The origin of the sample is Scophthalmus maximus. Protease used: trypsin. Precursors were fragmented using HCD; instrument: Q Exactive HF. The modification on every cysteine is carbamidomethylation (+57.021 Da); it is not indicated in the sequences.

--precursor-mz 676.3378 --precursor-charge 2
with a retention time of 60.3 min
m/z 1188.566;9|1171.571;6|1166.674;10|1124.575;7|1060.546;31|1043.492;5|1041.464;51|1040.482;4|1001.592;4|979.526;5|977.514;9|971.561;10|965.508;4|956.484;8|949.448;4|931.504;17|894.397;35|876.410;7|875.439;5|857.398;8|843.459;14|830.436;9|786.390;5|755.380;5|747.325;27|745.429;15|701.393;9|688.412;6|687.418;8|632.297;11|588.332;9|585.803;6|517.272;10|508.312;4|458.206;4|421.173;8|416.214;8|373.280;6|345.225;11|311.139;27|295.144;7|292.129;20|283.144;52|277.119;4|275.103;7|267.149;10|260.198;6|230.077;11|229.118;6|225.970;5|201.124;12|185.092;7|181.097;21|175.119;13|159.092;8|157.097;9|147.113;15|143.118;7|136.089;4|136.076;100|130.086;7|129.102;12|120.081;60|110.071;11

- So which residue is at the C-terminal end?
  K, that is, lysine.

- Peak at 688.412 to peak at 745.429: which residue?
  The gap is 57.017, which matches glycine (G), residue mass 57.021.

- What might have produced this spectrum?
  * YQEWGWEILK [0.99]

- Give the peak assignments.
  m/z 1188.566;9 [n/a]|1171.571;6 [y9-NH3]|1166.674;10 [n/a]|1124.575;7 [n/a]|1060.546;31 [y8]|1043.492;5 [n/a]|1041.464;51 [n/a]|1040.482;4 [n/a]|1001.592;4 [n/a]|979.526;5 [n/a]|977.514;9 [n/a]|971.561;10 [n/a]|965.508;4 [n/a]|956.484;8 [n/a]|949.448;4 [n/a]|931.504;17 [y7]|894.397;35 [n/a]|876.410;7 [n/a]|875.439;5 [n/a]|857.398;8 [n/a]|843.459;14 [n/a]|830.436;9 [n/a]|786.390;5 [n/a]|755.380;5 [n/a]|747.325;27 [n/a]|745.429;15 [y6]|701.393;9 [n/a]|688.412;6 [y5]|687.418;8 [n/a]|632.297;11 [n/a]|588.332;9 [n/a]|585.803;6 [y9-H2O^2+]|517.272;10 [n/a]|508.312;4 [n/a]|458.206;4 [n/a]|421.173;8 [b3]|416.214;8 [n/a]|373.280;6 [y3]|345.225;11 [n/a]|311.139;27 [n/a]|295.144;7 [n/a]|292.129;20 [b2]|283.144;52 [n/a]|277.119;4 [n/a]|275.103;7 [b2-NH3]|267.149;10 [n/a]|260.198;6 [y2]|230.077;11 [n/a]|229.118;6 [n/a]|225.970;5 [n/a]|201.124;12 [n/a]|185.092;7 [n/a]|181.097;21 [n/a]|175.119;13 [n/a]|159.092;8 [imm(W)]|157.097;9 [n/a]|147.113;15 [y1]|143.118;7 [n/a]|136.089;4 [n/a]|136.076;100 [imm(Y)]|130.086;7 [y1-NH3]|129.102;12 [y1-H2O]|120.081;60 [n/a]|110.071;11 [n/a]

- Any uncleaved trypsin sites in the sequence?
  Zero missed sites.

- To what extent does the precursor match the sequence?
  m/z calculated: 676.3377. Resulting error: +0.2 ppm.